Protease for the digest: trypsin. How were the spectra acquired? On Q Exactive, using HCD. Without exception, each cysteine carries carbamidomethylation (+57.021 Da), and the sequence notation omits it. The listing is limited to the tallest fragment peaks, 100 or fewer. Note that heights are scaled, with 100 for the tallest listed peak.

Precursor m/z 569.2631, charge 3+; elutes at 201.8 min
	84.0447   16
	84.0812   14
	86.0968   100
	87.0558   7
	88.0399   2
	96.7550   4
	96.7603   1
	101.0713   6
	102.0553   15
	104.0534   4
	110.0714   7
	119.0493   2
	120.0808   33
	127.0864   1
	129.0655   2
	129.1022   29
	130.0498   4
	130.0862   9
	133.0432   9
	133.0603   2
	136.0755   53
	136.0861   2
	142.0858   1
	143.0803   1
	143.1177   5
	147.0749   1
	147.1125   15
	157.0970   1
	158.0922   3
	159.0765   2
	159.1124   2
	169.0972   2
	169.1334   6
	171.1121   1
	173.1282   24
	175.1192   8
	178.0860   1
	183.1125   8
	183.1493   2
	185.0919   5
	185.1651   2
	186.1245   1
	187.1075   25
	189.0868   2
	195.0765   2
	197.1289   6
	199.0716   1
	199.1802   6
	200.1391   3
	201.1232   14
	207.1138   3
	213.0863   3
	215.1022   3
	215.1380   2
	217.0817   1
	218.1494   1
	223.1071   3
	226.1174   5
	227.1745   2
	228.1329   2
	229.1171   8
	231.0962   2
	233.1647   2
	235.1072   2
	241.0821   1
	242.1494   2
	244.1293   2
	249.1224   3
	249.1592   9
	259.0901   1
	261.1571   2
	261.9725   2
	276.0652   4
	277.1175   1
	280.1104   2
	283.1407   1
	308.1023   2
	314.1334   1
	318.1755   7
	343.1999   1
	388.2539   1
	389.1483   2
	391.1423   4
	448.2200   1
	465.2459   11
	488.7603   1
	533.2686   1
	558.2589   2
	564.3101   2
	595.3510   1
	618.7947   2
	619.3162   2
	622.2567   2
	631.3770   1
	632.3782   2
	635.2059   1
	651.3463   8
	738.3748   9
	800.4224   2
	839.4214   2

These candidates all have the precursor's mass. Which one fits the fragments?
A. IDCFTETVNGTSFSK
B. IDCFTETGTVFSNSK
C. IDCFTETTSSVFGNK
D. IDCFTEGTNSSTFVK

IDCFTETTSSVFGNK, option C.

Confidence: 0.99
Annotated peaks: 84.04 Imm-E-18; 84.08 Imm-K-17; 86.10 Imm-L/I; 87.06 Imm-N; 88.04 Imm-D; 102.06 Imm-E; 120.08 Imm-F; 129.10 y1-18; 130.09 y1-17; 133.04 Imm-C(cam); 147.11 y1; 201.12 a2; 229.12 b2; 244.13 y2-17; 261.16 y2; 318.18 y3; 389.15 b3; 448.22 y4-17; 465.25 y4; 564.31 y5; 651.35 y6; 738.37 y7; 839.42 y8